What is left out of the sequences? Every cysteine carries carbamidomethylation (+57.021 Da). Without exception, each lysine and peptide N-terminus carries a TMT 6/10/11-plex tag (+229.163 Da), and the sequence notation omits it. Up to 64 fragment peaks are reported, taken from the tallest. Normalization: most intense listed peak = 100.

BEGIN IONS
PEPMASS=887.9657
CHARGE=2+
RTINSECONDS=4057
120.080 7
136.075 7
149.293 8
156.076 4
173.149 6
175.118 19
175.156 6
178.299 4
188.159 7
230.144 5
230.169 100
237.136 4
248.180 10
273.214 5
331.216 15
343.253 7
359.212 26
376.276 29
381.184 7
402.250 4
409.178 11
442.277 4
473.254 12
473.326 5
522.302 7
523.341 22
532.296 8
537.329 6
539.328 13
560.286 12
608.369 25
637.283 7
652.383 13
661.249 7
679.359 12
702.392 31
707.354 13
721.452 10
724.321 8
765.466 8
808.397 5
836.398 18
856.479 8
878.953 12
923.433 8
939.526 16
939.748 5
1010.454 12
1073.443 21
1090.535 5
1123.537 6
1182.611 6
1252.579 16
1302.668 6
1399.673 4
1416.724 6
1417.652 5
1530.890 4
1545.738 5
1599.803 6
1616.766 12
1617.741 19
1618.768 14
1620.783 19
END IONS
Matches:
1. ENSFESSLEFK (almost certain, 99%)
Formula: C74[13C]8H125N15[15N]2O26 | Error: -1.3 ppm | Share of listed intensity explained: 51% | Cleavages seen: 10 of 10 | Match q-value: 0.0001 | Source protein: Serine/arginine repetitive matrix protein 2 (Srrm2, Q8BTI8) | Location: 1282-1292 | Taxon: Mus musculus | Precursor neutral mass: 1773.917 Da | Stretches of unproven order: none
Fragment annotation: 376.28 is y1, 523.34 is y2, 652.38 is y3, 765.47 is y4, 939.53 is y6, 1302.67 is y9, 1416.72 is y10, 359.21 is b1, 473.25 is b2, 560.29 is b3, 707.35 is b4, 836.40 is b5, 923.43 is b6, 1010.45 is b7, 1123.54 is b8, 1252.58 is b9, 1399.67 is b10, 331.22 is a1, 532.30 is a3, 679.36 is a4, 808.40 is a5, 878.95 is precursor-H2O 2+, 120.08 is immonium F, 230.17 is intact tag

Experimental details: Organisms in this study: Homo sapiens and Mus musculus. Sample details: method: TMT isobaric labelling, high pH reversed-phase fractionation, nanoLC-MS/MS DDA; fraction: fraction 11. Proteolysis was carried out with trypsin. How were the ions fragmented? By HCD.